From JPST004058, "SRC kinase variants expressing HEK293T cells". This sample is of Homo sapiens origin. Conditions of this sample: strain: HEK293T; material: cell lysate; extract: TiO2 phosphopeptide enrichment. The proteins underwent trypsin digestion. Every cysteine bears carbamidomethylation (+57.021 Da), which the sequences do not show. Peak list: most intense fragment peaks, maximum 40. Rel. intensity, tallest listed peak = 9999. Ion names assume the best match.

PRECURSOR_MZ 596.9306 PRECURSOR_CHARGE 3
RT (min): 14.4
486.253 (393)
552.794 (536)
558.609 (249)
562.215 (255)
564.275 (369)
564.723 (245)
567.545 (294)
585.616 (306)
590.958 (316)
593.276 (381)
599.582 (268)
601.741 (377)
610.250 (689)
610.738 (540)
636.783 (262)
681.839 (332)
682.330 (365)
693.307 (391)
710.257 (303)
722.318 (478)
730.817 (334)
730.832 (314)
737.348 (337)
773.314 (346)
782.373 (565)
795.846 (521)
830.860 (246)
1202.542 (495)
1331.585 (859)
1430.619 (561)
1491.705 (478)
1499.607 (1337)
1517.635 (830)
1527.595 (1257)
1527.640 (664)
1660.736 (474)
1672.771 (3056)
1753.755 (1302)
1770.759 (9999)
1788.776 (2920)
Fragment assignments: 1788.776 precursor | 1527.595 b13-H2O | 1331.585 y11 | 552.794 y10-H3PO4^2+ | 1202.542 y10 | 722.318 y12-NH3^2+ | 1491.705 y13-H3PO4 | 1660.736 y14 | 486.253 y8^2+ | 593.276 y10-NH3^2+ | 564.275 precursor-H3PO4^3+ | 773.314 b13^2+ | 730.817 y12^2+ | 681.839 y12-H3PO4^2+ | 830.860 y14^2+
Proposed sequence: QAEEECAHRGS[Phospho]PLPK
P(correct): 99%
PTMs: phosphorylation on S11
Intensity explained: 29%
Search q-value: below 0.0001
Species: Homo sapiens